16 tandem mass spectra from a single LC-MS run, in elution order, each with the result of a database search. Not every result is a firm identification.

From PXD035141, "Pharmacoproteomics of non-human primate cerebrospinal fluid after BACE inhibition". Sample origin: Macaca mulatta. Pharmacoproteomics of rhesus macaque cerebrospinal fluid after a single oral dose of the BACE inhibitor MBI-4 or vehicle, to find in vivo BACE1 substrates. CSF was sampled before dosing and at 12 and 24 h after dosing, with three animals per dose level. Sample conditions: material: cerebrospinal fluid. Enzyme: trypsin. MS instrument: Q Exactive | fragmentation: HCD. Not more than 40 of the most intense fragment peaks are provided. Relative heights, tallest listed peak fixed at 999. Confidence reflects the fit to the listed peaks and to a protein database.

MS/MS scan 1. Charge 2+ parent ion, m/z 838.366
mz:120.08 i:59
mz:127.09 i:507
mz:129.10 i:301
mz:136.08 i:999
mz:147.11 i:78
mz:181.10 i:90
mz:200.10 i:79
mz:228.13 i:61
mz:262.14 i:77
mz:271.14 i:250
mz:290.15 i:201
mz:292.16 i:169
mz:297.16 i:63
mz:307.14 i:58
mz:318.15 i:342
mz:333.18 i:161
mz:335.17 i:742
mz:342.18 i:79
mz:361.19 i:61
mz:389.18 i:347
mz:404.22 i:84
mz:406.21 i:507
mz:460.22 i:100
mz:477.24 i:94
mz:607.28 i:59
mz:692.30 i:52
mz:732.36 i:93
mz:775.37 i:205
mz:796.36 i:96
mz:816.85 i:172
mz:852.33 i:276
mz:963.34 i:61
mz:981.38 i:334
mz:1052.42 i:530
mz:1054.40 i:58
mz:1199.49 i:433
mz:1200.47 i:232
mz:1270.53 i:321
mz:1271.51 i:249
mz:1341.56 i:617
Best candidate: [Carbamyl]-YKAAFAEC[Carbamidomethyl]C[Carbamidomethyl]QAADK (probable); or YK[Carbamyl]AAFAEC[Carbamidomethyl]C[Carbamidomethyl]QAADK (outside chance)
Explained peaks for the leading candidate:
  136.08 imm Y
  335.17 b2
  1341.56 y12
  1052.42 y9
  406.21 b3
  1199.49 y10
  389.18 b3-17
  318.15 b2-17
  981.38 y8
  1270.53 y11
  129.10 y1-18
  852.33 y7
  271.14 internal QAA
  290.15 internal AAF
  333.18 y3
  460.22 b4-17
  477.24 b4
  404.22 y4
  200.10 internal QA
  147.11 y1
  262.14 y2
  361.19 internal AAFA
  120.08 imm F
  607.28 b5-17
  692.30 y6

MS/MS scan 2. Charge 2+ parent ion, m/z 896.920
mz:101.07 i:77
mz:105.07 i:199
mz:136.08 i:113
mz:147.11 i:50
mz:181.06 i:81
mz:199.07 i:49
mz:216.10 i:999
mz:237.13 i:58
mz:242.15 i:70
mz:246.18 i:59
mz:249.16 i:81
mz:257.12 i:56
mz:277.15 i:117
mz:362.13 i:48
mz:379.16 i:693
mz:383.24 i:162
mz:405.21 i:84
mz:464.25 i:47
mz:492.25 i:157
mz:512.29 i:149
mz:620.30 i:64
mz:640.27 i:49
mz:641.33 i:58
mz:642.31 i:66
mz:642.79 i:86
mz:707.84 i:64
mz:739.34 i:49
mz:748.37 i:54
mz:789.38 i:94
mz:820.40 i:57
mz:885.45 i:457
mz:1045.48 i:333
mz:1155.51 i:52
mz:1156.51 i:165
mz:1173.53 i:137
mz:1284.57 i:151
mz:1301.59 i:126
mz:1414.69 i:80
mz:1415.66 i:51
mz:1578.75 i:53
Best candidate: SQYLQQC[Carbamidomethyl]PFEEHVK (secure)
Explained peaks:
  216.10 b2
  379.16 b3
  885.45 y7
  1045.48 y8
  1156.51 y9-17
  383.24 y3
  492.25 b4
  1284.57 y10-17
  512.29 y4
  1173.53 y9
  1301.59 y10
  277.15 internal YL
  136.08 imm Y
  789.38 y12^2+
  642.79 y10-17^2+
  405.21 internal QYL
  249.16 internal YL-28
  1414.69 y11
  101.07 imm Q
  242.15 internal LQ
  707.84 y11^2+
  620.30 b5
  246.18 y2
  237.13 internal HV
  641.33 y5
  257.12 internal QQ
  748.37 b6
  147.11 y1
  739.34 internal PFEEHV
  640.27 internal PFEEH
  199.07 b2-17
  362.13 b3-17
  464.25 a4

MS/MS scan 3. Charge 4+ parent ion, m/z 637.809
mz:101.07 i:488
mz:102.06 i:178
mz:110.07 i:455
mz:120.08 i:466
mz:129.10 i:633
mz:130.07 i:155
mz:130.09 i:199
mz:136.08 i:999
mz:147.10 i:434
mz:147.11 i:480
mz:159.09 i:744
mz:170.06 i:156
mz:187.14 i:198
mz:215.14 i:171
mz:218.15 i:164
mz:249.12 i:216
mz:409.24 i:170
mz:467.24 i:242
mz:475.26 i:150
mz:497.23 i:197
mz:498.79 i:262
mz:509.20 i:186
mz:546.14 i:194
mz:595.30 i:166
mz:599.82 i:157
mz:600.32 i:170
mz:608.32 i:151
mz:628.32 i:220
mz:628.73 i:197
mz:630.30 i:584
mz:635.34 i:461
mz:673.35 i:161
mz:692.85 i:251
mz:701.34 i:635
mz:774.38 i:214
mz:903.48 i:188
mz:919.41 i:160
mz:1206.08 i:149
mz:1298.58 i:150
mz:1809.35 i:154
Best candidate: RYFYAQGNYDAAERGPGGVWAAK isolated at M+1 (favoured); or RYFYAQGN[Deamidated]YDAAERGPGGVWAAK (outside chance)
Explained peaks for the leading candidate:
  136.08 imm Y
  159.09 imm W
  701.34 b5
  129.10 y1-18
  630.30 b4
  101.07 imm Q
  147.11 y1
  120.08 imm F
  635.34 y13^2+
  692.85 y14^2+
  467.24 b3
  774.38 y15^2+
  130.09 y1-17
  102.06 imm E
  600.32 y12^2+ iso1
  218.15 y2
  599.82 y12^2+
  475.26 y4

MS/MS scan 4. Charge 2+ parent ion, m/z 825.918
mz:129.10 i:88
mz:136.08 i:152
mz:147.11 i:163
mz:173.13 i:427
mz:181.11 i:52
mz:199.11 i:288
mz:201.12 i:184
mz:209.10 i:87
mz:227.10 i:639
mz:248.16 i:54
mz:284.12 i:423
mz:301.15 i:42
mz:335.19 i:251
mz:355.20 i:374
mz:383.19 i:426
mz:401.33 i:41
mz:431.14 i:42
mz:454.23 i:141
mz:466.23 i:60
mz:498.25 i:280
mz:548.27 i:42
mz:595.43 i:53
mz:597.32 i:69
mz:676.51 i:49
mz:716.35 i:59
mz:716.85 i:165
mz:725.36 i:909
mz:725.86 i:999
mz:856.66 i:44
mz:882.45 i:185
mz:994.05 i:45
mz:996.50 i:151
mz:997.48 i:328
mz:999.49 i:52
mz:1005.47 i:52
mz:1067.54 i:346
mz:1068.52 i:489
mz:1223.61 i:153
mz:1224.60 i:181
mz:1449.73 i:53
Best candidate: SLPEGVAN[Deamidated]GVEVYSTK (probable)
Explained peaks:
  725.86 y14^2+
  227.10 internal PE
  1068.52 y10
  173.13 a2
  383.19 internal PEGV
  284.12 internal PEG
  997.48 y9
  199.11 internal PE-28
  498.25 y4
  335.19 y3
  882.45 y8
  201.12 b2
  1224.60 y12
  716.85 y14-18^2+
  147.11 y1
  136.08 imm Y
  454.23 internal PEGVA
  129.10 y1-18
  597.32 y5
  466.23 b5-18
  248.16 y2

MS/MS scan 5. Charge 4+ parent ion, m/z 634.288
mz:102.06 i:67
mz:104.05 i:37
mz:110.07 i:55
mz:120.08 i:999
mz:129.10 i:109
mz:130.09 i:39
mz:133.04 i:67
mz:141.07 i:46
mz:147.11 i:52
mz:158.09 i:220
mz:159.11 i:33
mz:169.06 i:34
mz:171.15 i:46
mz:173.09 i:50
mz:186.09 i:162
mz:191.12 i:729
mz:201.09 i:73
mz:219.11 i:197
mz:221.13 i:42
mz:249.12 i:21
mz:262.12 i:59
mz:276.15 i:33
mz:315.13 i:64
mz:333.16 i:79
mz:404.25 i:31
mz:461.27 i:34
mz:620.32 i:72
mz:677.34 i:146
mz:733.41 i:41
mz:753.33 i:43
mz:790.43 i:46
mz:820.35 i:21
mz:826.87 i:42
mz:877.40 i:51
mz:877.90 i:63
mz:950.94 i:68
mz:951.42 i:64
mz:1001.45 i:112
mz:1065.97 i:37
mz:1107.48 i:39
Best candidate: AFNAETFTFHADMC[Carbamidomethyl]TLSEK[Carbamidomethyl]EK (uncertain); or AFNAETFTFH[Carbamidomethyl]ADMC[Carbamidomethyl]TLSEKEK (outside chance)
Explained peaks for the leading candidate:
  120.08 imm F
  191.12 a2
  158.09 internal NA-28
  219.11 b2
  186.09 internal NA
  677.34 y5
  1001.45 y16^2+
  129.10 y1-18
  333.16 b3
  201.09 internal AE
  950.94 y15^2+
  102.06 imm E
  133.04 imm C(cam)
  315.13 internal NAE
  877.90 y14^2+ iso1
  262.12 internal FN
  110.07 imm H
  147.11 y1
  877.40 y14^2+
  173.09 internal AE-28
  790.43 y6
  753.33 y12^2+
  826.87 y13^2+
  221.13 internal TF-28
  130.09 y1-17
  104.05 imm M
  1065.97 y17^2+
  461.27 y3
  276.15 y2
  249.12 internal TF

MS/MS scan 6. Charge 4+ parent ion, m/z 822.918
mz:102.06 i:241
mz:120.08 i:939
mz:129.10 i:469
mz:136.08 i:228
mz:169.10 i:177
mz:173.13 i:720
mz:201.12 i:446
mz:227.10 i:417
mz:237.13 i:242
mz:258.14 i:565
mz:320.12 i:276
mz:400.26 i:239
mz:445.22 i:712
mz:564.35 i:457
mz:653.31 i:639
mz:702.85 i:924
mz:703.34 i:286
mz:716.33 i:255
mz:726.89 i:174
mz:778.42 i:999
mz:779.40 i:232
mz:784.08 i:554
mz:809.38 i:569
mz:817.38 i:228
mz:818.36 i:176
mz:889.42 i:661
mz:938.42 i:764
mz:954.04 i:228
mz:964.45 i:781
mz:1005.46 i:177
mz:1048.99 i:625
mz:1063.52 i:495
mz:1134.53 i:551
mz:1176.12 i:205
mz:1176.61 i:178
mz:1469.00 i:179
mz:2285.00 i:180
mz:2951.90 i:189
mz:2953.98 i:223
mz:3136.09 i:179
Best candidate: VHVSEEGAEPEAM[Oxidation]LEVLGPKPALPAGTEDTAK (uncertain); or VHVSEEGAEPEAM[Oxidation]LQVLGPKPALPAGTEDTAK isolated at M+1 (outside chance)
Explained peaks for the leading candidate:
  938.42 b9
  445.22 y9^2+
  889.42 y9
  809.38 b8
  129.10 y1-18
  201.12 y2-17
  237.13 b2
  102.06 imm E
  954.04 y19^2+
  1176.12 y23^2+
  726.89 y15^2+

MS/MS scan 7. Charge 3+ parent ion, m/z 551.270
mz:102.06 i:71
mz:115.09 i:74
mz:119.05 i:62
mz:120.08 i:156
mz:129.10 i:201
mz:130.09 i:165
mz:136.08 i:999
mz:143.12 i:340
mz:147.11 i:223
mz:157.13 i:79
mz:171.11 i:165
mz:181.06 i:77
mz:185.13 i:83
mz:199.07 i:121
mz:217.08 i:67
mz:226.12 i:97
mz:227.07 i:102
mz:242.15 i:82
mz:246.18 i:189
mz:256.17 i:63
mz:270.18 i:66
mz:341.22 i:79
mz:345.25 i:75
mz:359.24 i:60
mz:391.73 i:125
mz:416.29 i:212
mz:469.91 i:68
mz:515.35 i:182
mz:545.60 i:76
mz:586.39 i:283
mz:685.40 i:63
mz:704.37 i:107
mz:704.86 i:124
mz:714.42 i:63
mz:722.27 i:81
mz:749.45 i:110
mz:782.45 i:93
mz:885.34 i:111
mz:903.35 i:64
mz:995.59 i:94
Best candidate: EDPQTFYYAVAVVK plus a sodium ion in place of a proton (+21.982 Da), site not determined (probable)
Explained peaks:
  136.08 imm Y
  143.12 internal AV-28
  586.39 y6
  147.11 y1
  416.29 y4
  129.10 y1-18
  246.18 y2
  515.35 y5
  171.11 internal AV
  130.09 y1-17
  120.08 imm F
  885.34 b7-18
  749.45 y7
  226.12 internal PQ
  242.15 internal AVA
  722.27 b6-18
  341.22 internal AVAV
  545.60 precursor-17^3+
  345.25 y3
  270.18 internal VAV
  903.35 b7

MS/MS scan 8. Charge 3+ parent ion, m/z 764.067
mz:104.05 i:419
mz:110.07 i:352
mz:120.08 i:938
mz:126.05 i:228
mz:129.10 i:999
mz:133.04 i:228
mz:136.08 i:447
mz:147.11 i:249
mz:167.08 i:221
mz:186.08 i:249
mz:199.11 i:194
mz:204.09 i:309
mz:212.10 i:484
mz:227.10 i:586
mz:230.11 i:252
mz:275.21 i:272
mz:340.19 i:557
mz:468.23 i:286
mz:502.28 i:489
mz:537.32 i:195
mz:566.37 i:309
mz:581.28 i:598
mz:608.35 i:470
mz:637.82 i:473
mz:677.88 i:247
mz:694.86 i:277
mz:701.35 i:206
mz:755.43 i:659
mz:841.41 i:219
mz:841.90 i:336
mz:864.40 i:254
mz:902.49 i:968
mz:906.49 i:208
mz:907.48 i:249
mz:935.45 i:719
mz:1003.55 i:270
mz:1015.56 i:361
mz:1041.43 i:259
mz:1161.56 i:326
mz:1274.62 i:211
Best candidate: RHPYFYAPELLFFAARYK isolated at M+1 (probable)
Explained peaks:
  129.10 y1-18
  902.49 y7
  120.08 imm F
  935.45 b7
  755.43 y6
  581.28 b9^2+
  227.10 internal PE
  340.19 internal PEL
  637.82 b10^2+
  608.35 y5
  136.08 imm Y
  1015.56 y8
  110.07 imm H
  1161.56 b9
  468.23 b7^2+
  864.40 b6
  147.11 y1
  677.88 y11^2+
  1274.62 b10
  701.35 b5
  537.32 y4
  199.11 internal PE-28

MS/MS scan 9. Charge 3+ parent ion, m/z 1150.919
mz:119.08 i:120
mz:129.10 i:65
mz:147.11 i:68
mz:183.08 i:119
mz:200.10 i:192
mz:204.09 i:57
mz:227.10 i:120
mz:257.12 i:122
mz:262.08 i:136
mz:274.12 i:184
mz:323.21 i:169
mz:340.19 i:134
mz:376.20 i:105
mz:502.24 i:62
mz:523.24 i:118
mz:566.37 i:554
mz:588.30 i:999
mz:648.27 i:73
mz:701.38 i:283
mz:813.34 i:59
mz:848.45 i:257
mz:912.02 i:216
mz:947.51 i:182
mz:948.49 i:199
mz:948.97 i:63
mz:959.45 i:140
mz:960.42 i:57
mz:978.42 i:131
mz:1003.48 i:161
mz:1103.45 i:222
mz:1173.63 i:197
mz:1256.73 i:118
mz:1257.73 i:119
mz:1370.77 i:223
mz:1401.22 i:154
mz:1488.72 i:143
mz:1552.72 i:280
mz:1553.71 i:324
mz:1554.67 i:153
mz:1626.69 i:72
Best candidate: TC[Carbamidomethyl]GGGSKPPTC[Carbamidomethyl]PPC[Carbamidomethyl]PAPELLGGPSVFLFPPKPK isolated at M+3 (probable)
Explained peaks:
  566.37 y5
  1370.77 y13
  1103.45 b11
  912.02 y17^2+
  323.21 internal KPP
  262.08 b2
  340.19 internal PEL
  1257.73 y11 iso1
  1256.73 y11
  648.27 b7
  147.11 y1
  129.10 y1-18
  813.34 b16^2+

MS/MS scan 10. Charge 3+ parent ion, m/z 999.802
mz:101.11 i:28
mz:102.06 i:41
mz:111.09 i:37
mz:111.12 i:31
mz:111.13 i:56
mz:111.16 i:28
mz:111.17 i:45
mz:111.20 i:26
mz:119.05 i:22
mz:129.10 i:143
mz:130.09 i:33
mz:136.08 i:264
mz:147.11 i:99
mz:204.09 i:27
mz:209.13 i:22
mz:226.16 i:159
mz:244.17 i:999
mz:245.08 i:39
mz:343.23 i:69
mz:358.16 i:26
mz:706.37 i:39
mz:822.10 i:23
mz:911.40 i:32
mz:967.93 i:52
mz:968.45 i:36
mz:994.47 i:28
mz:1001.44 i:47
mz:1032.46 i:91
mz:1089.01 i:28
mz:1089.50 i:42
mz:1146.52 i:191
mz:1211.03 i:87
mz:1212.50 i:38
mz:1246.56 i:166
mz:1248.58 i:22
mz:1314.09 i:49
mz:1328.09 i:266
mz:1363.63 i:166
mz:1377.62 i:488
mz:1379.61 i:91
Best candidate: C[Carbamidomethyl]C[Carbamidomethyl]TESLVN[Ammonia-loss]RRPC[Carbamidomethyl]FSALELDEAYVPK (outside chance)
Explained peaks:
  244.17 y2
  1377.62 b23^2+
  1328.09 b22^2+
  136.08 imm Y
  1146.52 b19^2+
  1246.56 b21^2+
  226.16 y2-18
  129.10 y1-18
  147.11 y1
  1032.46 b17^2+
  1211.03 b20^2+
  343.23 y3
  967.93 b16^2+
  102.06 imm E
  706.37 y6
  245.08 internal DE
  130.09 y1-17
  911.40 b15^2+
  1089.01 b18^2+
  101.11 imm K
  358.16 internal ELD

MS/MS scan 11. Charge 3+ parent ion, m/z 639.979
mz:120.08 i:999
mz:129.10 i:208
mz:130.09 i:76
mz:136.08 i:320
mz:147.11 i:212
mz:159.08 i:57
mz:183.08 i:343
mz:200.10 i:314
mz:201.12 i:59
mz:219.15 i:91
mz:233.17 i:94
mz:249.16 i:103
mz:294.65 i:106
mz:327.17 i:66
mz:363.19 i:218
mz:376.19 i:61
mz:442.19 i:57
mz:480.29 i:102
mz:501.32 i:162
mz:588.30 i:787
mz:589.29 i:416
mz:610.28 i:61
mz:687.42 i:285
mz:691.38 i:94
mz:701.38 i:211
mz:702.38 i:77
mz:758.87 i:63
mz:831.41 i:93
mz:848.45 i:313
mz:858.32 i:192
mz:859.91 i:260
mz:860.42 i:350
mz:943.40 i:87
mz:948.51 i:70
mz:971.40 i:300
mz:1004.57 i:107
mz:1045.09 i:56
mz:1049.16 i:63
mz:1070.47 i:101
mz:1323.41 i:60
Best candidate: AQGFTEDSIVFLPQTDK and a sodium ion in place of a proton (+21.982 Da), position not fixed by the fragments (probable)
Explained peaks:
  120.08 imm F
  588.30 y5
  183.08 b2-17
  200.10 b2
  848.45 y7
  971.40 b9
  859.91 y15^2+
  363.19 y3
  147.11 y1
  701.38 y6
  129.10 y1-18
  858.32 b8
  294.65 y5^2+
  1070.47 b10
  831.41 y14^2+
  130.09 y1-17
  327.17 internal PQT
  201.12 internal SI
  442.19 internal PQTD

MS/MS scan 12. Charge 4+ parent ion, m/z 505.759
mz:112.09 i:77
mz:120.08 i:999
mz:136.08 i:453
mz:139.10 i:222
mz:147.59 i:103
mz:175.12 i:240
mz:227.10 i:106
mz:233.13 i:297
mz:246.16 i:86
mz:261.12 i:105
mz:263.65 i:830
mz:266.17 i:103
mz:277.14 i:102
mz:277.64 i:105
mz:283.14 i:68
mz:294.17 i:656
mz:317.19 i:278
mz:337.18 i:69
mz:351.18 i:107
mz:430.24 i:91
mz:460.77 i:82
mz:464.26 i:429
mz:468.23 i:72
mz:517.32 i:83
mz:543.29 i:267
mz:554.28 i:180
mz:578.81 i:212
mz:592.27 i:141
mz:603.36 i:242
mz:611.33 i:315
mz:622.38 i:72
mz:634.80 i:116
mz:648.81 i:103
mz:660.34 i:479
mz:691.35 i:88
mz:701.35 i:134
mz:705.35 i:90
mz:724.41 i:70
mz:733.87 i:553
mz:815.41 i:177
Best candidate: RHPYFYAPELLFFAAR, carrying a sodium ion in place of a proton (+21.982 Da) at an undetermined site (probable)
Explained peaks:
  120.08 imm F
  294.17 b2
  733.87 y12^2+
  660.34 y11^2+
  136.08 imm Y
  464.26 y4
  611.33 y5
  233.13 internal PY-28
  317.19 y3
  543.29 y9^2+
  175.12 y1
  578.81 y10^2+
  554.28 b4
  815.41 y13^2+
  592.27 b9^2+
  701.35 b5
  351.18 b5^2+
  277.64 b4^2+
  261.12 internal PY
  266.17 a2
  147.59 b2^2+
  648.81 b10^2+
  277.14 b2-17
  705.35 b11^2+
  246.16 y2
  112.09 imm R-17
  468.23 b7^2+
  724.41 y6

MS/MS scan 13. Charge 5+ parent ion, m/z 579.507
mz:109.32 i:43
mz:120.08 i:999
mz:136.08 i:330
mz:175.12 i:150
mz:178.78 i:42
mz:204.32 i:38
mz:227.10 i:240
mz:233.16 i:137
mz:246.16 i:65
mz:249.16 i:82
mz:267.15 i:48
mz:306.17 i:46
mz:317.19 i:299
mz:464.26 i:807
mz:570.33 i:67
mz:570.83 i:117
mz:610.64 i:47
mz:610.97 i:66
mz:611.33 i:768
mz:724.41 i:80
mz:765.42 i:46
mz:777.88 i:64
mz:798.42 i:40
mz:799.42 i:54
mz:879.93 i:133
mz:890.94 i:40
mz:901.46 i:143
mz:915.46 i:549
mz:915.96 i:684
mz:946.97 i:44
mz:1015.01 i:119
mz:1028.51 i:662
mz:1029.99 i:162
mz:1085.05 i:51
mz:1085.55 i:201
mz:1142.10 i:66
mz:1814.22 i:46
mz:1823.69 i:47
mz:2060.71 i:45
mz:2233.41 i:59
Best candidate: YLYEVARRHPYFYAPELLFFAAR isolated at M+1 (probable)
Explained peaks:
  120.08 imm F
  464.26 y4
  611.33 y5
  915.96 b14^2+ iso1
  1028.51 b16^2+
  915.46 b14^2+
  136.08 imm Y
  317.19 y3
  227.10 internal PE
  1085.55 b17^2+ iso1
  175.12 y1
  879.93 b13^2+
  249.16 a2
  724.41 y6
  610.97 b14^3+ iso1
  246.16 y2
  1085.05 b17^2+
  610.64 b14^3+
  306.17 y5^2+
  798.42 b12^2+

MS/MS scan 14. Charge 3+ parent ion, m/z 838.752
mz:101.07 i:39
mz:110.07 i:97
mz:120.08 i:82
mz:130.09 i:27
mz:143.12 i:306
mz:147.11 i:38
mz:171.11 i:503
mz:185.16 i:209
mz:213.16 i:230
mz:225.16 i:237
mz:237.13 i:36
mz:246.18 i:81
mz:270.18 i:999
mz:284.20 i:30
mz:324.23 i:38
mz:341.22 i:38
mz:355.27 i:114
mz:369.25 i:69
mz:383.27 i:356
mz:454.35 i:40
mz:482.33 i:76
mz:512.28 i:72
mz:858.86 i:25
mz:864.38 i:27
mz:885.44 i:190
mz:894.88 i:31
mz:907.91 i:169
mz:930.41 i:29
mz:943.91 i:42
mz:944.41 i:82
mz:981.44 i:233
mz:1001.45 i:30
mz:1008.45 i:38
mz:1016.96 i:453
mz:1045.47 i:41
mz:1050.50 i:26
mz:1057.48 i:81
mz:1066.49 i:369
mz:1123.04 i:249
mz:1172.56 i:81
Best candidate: unknown

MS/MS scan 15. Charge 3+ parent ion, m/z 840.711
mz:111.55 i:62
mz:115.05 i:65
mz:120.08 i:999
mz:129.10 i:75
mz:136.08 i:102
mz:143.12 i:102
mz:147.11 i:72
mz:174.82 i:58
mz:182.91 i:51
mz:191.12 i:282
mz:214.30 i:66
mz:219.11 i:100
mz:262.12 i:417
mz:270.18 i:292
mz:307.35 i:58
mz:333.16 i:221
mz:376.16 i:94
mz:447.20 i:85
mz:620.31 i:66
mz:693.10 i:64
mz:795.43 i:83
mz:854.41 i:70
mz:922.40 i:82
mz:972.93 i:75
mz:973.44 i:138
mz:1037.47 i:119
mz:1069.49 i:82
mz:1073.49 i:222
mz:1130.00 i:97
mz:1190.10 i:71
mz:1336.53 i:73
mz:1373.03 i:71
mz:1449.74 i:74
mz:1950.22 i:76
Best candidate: [Carbamyl]-AFNAETFTFHADMC[Carbamidomethyl]TLSEKEK (outside chance)
Explained peaks:
  120.08 imm F
  262.12 b2
  333.16 internal FNA
  1037.47 y17^2+
  1130.00 y19^2+
  376.16 b3
  447.20 b4
  972.93 y16^2+
  129.10 y1-18
  147.11 y1
  620.31 y5
  115.05 b1

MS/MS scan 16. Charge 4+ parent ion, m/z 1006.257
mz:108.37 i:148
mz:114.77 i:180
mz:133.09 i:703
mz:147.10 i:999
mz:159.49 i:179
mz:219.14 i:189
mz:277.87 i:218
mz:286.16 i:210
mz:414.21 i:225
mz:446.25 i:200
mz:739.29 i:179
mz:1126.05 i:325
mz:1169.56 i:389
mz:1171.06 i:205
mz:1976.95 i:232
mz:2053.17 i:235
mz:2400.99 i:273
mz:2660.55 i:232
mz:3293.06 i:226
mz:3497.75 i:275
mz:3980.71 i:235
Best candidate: WVQTLSEQVQEELLSPQVTQELTTLM[Oxidation]DETMKELK isolated at M+1 (outside chance); or WVQTLSEQVQEELLSPQVTQELTTLMDETM[Oxidation]KELK isolated at M+1 (outside chance)
Explained peaks for the leading candidate:
  1169.56 y20^2+
  1126.05 y19^2+
  414.21 b3
  286.16 b2